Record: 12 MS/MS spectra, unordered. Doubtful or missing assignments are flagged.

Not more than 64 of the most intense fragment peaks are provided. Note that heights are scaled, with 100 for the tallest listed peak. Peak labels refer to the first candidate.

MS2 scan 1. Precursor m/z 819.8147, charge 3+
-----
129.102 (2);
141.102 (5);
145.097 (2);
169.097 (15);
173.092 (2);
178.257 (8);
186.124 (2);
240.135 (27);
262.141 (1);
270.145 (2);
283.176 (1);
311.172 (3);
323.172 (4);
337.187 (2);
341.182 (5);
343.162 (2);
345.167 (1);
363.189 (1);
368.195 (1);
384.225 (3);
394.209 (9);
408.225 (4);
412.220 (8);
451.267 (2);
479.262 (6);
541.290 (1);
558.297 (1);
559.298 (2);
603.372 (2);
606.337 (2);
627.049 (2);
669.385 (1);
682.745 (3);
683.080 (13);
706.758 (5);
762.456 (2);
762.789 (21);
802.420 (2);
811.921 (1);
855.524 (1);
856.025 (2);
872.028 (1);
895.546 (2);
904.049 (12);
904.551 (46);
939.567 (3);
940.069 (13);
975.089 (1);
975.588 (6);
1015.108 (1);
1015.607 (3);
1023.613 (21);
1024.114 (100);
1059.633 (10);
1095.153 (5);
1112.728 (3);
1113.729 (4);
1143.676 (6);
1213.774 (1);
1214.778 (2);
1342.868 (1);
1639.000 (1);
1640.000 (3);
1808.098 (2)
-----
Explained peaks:
a2: 145.097
b2: 173.092
b3: 270.145
b4-H2O: 323.172
b4: 341.182
a5: 384.225
b5-H2O: 394.209
b5: 412.220
y23^3: 762.456
y16^2: 855.524
y16^2 13C: 856.025
y17-NH3^2: 895.546
y17^2: 904.049
y18^2: 939.567
y19^2: 975.089
y20-NH3^2: 1015.108
y20-NH3^2 13C: 1015.607
y20^2: 1023.613
y10: 1112.728
y10 13C: 1113.729
y11: 1213.774
y15: 1639.000
y15 13C: 1640.000
Top candidate: TAPAAPAAPAPAEKTPVKKKARKSA
Assignment confidence: fairly confident
Error: -0.2 ppm | Protein: Histone H1.4 (H1-4, P10412) | Location: 4-28 | Neutral mass: 2456.422 Da | Order not shown by the fragments: T1-A2, P11-K14, P16-A25

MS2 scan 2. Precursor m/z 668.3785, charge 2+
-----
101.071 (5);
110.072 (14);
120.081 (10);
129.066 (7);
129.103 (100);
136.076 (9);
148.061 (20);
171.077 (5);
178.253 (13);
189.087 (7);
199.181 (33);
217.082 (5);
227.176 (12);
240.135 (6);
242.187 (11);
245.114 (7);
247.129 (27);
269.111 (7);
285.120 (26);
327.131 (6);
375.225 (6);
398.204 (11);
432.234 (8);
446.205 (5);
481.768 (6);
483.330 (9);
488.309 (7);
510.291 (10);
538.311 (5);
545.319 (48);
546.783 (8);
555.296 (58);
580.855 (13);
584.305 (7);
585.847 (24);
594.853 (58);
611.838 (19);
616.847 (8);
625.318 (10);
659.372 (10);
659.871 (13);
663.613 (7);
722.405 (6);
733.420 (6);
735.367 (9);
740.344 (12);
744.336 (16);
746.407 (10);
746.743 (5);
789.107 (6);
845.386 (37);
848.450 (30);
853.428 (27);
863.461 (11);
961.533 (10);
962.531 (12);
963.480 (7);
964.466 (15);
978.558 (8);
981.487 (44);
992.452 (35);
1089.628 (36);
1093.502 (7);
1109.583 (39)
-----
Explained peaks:
imm. Q: 101.071
y1: 148.061
a2: 199.181
b2: 227.176
internal LK: 242.187
y2: 247.129
y3: 375.225
b4: 483.330
y4: 488.309
b9^2: 545.319
y9-NH3^2: 546.783
y9^2: 555.296
b10-H2O^2: 585.847
b10^2: 594.853
y10^2: 611.838
y5: 625.318
precursor-H2O^2: 659.372
precursor-NH3^2: 659.871
y6: 740.344
b7: 848.450
y7: 853.428
b8: 961.533
b8 13C: 962.531
y8-H2O: 963.480
y8-NH3: 964.466
y8: 981.487
b9: 1089.628
y9: 1109.583
Top candidate: LLKQLDDLKVE with a sodium ion in place of a proton (+21.982 Da); the site is not settled
Assignment confidence: fairly confident
Protein: Large ribosomal subunit protein uL29 (RPL35, P42766) | Location: 17-27 | Neutral mass: 1334.742 Da

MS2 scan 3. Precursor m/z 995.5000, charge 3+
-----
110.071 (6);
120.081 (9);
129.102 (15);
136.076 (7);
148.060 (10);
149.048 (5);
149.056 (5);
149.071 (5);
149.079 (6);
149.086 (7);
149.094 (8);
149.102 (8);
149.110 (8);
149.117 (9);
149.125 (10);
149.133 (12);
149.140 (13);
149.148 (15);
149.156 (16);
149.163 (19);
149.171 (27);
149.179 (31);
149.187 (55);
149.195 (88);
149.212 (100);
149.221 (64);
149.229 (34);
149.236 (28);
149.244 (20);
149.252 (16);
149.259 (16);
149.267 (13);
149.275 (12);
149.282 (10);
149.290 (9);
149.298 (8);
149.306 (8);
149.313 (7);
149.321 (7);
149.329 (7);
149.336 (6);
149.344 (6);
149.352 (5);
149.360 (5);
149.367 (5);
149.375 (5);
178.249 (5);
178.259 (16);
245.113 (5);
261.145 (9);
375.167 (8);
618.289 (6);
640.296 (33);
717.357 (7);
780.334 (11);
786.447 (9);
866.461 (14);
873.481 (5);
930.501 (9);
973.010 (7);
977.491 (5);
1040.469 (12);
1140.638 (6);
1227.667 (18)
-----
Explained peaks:
imm. Y: 136.076
y1: 148.060
y2: 261.145
b7: 786.447
b8: 873.481
b9: 930.501
y8: 1040.469
b11: 1140.638
b12: 1227.667
Top candidate: LQRTSSISGPLSPAYTGQVPYNYNQLE picked at isotope +1
Assignment confidence: fairly confident
Protein: Isoform 2 of Spectrin beta chain, non-erythrocytic 1 (SPTBN1, Q01082-3) | Location: 3-29 | Neutral mass: 2983.478 Da (M+1 peak) | Order not shown by the fragments: L1-I7, P10-L11, P13-V19, P20-Q25

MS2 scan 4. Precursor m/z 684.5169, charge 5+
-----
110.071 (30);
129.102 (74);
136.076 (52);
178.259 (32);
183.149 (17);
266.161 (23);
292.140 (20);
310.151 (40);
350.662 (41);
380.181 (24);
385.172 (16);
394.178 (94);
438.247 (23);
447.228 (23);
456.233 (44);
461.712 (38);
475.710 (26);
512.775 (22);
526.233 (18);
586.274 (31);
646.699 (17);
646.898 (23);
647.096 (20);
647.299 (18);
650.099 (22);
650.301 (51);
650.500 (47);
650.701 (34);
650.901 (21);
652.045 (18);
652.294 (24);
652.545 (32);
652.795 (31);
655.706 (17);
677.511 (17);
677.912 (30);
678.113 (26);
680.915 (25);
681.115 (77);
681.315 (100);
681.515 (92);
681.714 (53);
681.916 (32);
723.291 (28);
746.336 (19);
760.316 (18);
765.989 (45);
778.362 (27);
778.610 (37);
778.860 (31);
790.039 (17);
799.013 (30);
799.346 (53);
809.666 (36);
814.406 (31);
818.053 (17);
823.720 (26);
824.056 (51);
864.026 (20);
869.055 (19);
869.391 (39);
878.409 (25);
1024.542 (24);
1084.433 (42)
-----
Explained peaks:
imm. H: 110.071
imm. Y: 136.076
internal ATH-H2O: 292.140
internal ATH: 310.151
b5^2: 350.662
b6-H2O^2: 385.172
b6^2: 394.178
internal ATHK: 438.247
b7^2: 475.710
b8^2: 526.233
b4: 586.274
precursor-H2O^5: 680.915
precursor-NH3^5: 681.115
precursor-NH3^5 13C: 681.315
precursor-NH3^5 13C2: 681.515
precursor-NH3^5 13C3: 681.714
y20^3: 790.039
y21^3: 823.720
y21^3 13C: 824.056
Top candidate: YERHNSYTC[Cysteinyl]EATHKTSTSPIVKSFNRNE
Assignment confidence: doubtful
Neutral mass: 3417.548 Da

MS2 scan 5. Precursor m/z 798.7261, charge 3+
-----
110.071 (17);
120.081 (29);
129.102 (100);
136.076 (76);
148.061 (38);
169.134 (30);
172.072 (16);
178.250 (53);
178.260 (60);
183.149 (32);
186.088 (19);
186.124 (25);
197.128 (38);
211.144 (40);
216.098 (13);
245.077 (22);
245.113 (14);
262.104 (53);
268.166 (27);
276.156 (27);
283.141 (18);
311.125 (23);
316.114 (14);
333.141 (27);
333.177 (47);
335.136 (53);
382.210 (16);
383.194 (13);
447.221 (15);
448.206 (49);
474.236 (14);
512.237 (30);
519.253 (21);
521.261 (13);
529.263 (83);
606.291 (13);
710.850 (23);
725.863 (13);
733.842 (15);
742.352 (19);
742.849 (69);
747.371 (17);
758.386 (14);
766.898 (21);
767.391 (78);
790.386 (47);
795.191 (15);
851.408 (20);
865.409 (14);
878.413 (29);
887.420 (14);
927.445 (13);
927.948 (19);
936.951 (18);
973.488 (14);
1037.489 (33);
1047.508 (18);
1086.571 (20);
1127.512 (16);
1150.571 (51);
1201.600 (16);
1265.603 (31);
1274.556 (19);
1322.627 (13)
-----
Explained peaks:
imm. F: 120.081
imm. Y: 136.076
y1: 148.061
b2: 172.072
y2-NH3: 245.077
y2: 262.104
internal PVA: 268.166
y3-NH3: 316.114
y3: 333.141
b3: 335.136
internal PVAN: 382.210
y5-NH3: 512.237
b5: 519.253
y5: 529.263
b6: 606.291
y19^2: 973.488
b10: 1047.508
Top candidate: GNYLASKPDTPQTSGTFVPVANE picked at isotope +1
Assignment confidence: fairly confident
Protein: Unconventional myosin-Id (MYO1D, O94832) | Location: 825-847 | Neutral mass: 2393.156 Da (M+1 peak) | Order not shown by the fragments: G1-N2, K7-T10, P11-V18, P19-V20

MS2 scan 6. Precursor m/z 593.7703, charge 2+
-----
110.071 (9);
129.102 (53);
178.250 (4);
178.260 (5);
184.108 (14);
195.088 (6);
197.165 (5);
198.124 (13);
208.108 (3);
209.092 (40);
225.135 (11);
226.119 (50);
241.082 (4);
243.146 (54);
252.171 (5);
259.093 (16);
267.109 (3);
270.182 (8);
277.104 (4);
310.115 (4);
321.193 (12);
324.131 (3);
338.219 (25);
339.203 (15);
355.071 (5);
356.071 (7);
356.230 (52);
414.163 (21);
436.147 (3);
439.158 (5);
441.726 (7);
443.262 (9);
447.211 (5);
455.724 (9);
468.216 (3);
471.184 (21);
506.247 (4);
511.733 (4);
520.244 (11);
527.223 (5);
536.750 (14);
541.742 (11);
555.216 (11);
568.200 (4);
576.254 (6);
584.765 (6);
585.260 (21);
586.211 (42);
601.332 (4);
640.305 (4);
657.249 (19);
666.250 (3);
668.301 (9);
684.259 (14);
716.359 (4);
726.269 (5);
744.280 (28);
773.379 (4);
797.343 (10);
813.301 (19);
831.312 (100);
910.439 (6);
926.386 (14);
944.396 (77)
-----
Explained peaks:
imm. H: 110.071
internal GH: 195.088
b2-H2O: 225.135
b2-NH3: 226.119
b2: 243.146
y2-H2O: 259.093
internal HE: 267.109
y2: 277.104
internal N[Deamidated]GH: 310.115
internal GHE: 324.131
b3-H2O: 338.219
b3-NH3: 339.203
b3: 356.230
y3: 414.163
internal N[Deamidated]GHE: 439.158
b4: 443.262
b9-NH3^2: 447.211
b9^2: 455.724
y4: 471.184
b10-NH3^2: 511.733
b10^2: 520.244
y10^2: 536.750
y5-H2O: 568.200
precursor-H2O^2: 584.765
precursor-NH3^2: 585.260
y5: 586.211
b6: 601.332
y6: 657.249
b7: 716.359
y7-H2O: 726.269
y7: 744.280
b8: 773.379
y8-H2O: 813.301
y8: 831.312
b9: 910.439
y9-H2O: 926.386
y9: 944.396
Top candidate: NKLSSAN[Deamidated]GHEE
Assignment confidence: confident
Error: -0.1 ppm | Protein: RNA-binding protein 39 (RBM39, Q14498) | Location: 20-30 | Neutral mass: 1185.526 Da | Order not shown by the fragments: none

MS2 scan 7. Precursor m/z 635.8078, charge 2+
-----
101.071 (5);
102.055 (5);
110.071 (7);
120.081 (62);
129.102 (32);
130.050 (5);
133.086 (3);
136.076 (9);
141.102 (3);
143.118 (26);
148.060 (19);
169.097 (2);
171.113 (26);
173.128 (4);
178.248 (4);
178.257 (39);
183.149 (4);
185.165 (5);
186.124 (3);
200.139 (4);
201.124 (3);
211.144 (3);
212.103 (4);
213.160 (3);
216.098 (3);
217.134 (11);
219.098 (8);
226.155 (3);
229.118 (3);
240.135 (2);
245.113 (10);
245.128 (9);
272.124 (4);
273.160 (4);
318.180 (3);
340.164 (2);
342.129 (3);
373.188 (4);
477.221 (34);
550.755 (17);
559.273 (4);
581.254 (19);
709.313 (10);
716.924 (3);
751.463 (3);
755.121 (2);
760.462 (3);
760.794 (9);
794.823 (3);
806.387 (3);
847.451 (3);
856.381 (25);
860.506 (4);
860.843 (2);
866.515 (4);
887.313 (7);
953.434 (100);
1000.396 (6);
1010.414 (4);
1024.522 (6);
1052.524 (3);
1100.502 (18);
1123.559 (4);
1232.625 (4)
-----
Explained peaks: no ion series assigned
Top candidate: no peptide assigned
Neutral mass: 1269.601 Da

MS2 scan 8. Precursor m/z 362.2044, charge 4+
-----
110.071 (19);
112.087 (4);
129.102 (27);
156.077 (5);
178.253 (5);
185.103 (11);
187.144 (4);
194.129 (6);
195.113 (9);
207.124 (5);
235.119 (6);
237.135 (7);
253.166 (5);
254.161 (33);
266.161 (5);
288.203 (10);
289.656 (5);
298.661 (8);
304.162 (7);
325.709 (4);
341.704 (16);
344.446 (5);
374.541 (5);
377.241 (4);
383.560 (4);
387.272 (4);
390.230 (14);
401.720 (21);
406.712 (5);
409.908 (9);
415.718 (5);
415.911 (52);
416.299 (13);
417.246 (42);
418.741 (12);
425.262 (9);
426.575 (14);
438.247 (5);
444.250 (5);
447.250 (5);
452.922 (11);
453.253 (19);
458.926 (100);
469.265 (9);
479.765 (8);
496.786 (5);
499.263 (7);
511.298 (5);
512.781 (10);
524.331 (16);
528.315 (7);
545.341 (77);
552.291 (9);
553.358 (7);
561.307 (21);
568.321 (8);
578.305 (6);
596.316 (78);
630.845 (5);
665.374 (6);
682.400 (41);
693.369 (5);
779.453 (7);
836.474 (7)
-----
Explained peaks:
imm. H: 110.071
imm. R-NH3: 112.087
internal PH-CO: 207.124
internal PH: 235.119
internal PR: 254.161
internal HK: 266.161
y2: 304.162
y5^2: 341.704
y12^4: 344.446
y10^3: 374.541
y6^2: 390.230
y3: 417.246
y7^2: 418.741
y11^3: 426.575
internal PRPS: 438.247
y12^3: 458.926
y8^2: 469.265
y9^2: 512.781
y4-NH3: 528.315
y4: 545.341
y10^2: 561.307
internal PRPSTG: 596.316
y11-NH3^2: 630.845
y5-NH3: 665.374
y5: 682.400
y6: 779.453
y7: 836.474
Top candidate: APRPSTGPHKLRE
Assignment confidence: confident
Error: -1.0 ppm | Neutral mass: 1444.788 Da | Order not shown by the fragments: R12-E13

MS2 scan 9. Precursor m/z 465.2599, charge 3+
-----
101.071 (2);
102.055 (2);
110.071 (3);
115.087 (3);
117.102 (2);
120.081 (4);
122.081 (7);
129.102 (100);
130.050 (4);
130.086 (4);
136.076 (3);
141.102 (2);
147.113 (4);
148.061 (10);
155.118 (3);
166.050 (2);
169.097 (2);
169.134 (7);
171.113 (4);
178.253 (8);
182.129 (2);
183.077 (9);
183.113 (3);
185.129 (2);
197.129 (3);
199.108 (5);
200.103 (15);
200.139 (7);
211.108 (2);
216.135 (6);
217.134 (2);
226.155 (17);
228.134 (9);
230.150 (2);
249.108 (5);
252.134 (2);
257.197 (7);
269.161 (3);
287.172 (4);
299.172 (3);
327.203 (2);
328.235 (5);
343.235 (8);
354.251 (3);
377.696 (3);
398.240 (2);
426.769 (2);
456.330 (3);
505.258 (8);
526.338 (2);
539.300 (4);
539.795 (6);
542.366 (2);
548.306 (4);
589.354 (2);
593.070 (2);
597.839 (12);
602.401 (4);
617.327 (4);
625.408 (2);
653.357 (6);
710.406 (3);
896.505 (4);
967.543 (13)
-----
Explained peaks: no ion series assigned
Top candidate: unassigned
Neutral mass: 1392.758 Da

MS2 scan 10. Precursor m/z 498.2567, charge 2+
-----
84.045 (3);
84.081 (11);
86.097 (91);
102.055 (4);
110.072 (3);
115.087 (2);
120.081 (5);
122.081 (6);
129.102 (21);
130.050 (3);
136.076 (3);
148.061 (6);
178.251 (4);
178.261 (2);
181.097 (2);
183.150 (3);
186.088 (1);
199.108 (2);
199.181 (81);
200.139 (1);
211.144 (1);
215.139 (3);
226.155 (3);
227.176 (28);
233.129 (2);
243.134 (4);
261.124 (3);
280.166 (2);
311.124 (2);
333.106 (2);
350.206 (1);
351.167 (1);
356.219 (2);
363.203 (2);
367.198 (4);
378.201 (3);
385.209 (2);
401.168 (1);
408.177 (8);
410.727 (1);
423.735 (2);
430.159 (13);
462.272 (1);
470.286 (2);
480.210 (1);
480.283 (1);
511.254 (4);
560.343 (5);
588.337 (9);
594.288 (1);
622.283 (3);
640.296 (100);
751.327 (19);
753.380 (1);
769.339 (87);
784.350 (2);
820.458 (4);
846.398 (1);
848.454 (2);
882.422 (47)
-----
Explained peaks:
imm. E-H2O: 84.045
imm. L/I: 86.097
imm. E: 102.055
y1-H2O: 130.050
imm. Y: 136.076
y1: 148.061
internal PI-CO: 183.150
a2: 199.181
internal PI: 211.144
b2: 227.176
internal PY-CO: 233.129
internal PY: 261.124
y2: 311.124
a3: 350.206
b3: 378.201
y3: 408.177
a5: 560.343
b5: 588.337
y6-H2O: 751.327
y6: 769.339
a7: 820.458
b7: 848.454
y7: 882.422
Top candidate: LLEPIPYE and a sodium ion in place of a proton (+21.982 Da), position not fixed by the fragments
Assignment confidence: fairly confident
Protein: Large ribosomal subunit protein eL21 (RPL21, P46778) | Location: 150-157 | Neutral mass: 994.499 Da

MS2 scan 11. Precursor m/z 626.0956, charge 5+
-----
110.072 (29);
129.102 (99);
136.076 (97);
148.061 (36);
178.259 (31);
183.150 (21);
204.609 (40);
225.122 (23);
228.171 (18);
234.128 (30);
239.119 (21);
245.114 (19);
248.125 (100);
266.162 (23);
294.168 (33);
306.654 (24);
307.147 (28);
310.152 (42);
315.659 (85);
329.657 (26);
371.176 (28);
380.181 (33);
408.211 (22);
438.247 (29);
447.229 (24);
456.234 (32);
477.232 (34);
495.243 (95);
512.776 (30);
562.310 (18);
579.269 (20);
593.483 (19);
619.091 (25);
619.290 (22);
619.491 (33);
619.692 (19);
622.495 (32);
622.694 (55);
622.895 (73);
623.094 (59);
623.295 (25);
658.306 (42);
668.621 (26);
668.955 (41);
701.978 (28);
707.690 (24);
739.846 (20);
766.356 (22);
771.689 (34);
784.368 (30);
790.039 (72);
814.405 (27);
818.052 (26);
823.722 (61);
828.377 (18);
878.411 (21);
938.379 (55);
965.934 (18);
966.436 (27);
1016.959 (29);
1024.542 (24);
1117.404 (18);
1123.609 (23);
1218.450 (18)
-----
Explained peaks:
imm. H: 110.072
imm. Y: 136.076
y1: 148.061
b3^2: 204.609
b4-H2O^2: 239.119
b4^2: 248.125
b2: 294.168
internal ATH: 310.152
b5^2: 329.657
b6-H2O^2: 371.176
b6^2: 380.181
b3: 408.211
internal ATHK: 438.247
b4-H2O: 477.232
b4: 495.243
precursor-H2O^5: 622.495
precursor-NH3^5: 622.694
precursor-NH3^5 13C: 622.895
precursor-NH3^5 13C2: 623.094
precursor-NH3^5 13C3: 623.295
b5: 658.306
y6: 766.356
y20^3: 790.039
y21^3: 823.722
Top candidate: RHNSYTC[Cysteinyl]EATHKTSTSPIVKSFNRNE
Assignment confidence: doubtful
Neutral mass: 3125.442 Da

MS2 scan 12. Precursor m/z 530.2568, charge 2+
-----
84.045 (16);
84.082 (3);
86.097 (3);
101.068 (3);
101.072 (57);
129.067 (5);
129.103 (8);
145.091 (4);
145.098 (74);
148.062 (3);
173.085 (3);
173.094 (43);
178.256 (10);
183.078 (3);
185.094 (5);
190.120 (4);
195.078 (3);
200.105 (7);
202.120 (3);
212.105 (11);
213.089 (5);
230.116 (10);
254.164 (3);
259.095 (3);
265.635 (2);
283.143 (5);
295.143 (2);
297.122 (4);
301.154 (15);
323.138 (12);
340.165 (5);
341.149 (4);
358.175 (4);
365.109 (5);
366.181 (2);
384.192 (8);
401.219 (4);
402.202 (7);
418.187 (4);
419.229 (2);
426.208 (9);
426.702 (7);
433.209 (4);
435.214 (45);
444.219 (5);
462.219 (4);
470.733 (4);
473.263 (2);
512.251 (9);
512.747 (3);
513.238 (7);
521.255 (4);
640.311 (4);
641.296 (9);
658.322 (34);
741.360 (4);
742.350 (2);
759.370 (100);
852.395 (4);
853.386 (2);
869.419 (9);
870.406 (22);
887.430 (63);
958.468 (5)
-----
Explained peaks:
imm. E-H2O: 84.045
imm. Q: 101.072
a2: 145.098
y1: 148.062
b2: 173.094
internal AQ: 200.105
internal QT-CO: 202.120
internal QT-H2O: 212.105
internal QT: 230.116
internal PR: 254.164
y2-H2O: 259.095
y4^2: 265.635
b3-H2O: 283.143
b3: 301.154
internal QTQ-H2O: 340.165
internal QTQ: 358.175
b4-H2O: 384.192
b4: 402.202
y3: 433.209
y7-H2O^2: 435.214
y7^2: 444.219
y8-H2O^2: 470.733
b5-H2O: 512.251
b5-NH3: 513.238
precursor-H2O^2: 521.255
y5-H2O: 640.311
y5-NH3: 641.296
y5: 658.322
y6-H2O: 741.360
y6-NH3: 742.350
y6: 759.370
y7-H2O: 869.419
y7-NH3: 870.406
y7: 887.430
y8: 958.468
Top candidate: TAQTQPREE
Assignment confidence: confident
Error: -0.2 ppm | Neutral mass: 1058.499 Da | Order not shown by the fragments: R7-E8

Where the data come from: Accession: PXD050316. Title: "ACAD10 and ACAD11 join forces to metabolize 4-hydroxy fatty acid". Species sampled: Homo sapiens. Experimental condition: material: cell lysate affinity pull-down; extract: anti-HA pull-down. Peptides were generated by digestion with Glu-C. Acquisition details: instrument Orbitrap Fusion Lumos, fragmentation HCD.